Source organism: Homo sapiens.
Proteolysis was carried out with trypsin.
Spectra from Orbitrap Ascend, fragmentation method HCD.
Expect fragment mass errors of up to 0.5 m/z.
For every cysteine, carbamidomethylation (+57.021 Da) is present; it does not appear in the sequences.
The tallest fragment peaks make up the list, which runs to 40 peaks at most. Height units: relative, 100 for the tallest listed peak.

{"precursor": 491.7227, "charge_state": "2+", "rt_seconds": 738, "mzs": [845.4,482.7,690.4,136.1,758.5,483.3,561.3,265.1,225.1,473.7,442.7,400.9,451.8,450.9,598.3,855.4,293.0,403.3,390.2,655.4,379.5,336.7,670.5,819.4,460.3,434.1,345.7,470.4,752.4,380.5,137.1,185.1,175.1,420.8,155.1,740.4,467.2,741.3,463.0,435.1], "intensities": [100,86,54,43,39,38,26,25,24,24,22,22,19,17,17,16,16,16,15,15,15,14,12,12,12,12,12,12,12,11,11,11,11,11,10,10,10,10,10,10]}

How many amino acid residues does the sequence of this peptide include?
It contains 8 residues.

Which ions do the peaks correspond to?
185.1 (y1) | 483.3 (y4) | 598.3 (y5) | 758.5 (y6) | 845.4 (y7) | 225.1 (b2) | 482.7 (precursor-H2O 2+)

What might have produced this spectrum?
HSCDALNR[Label:13C(6)15N(4)]
Estimated confidence: near certain, 99%

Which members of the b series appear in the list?
b2.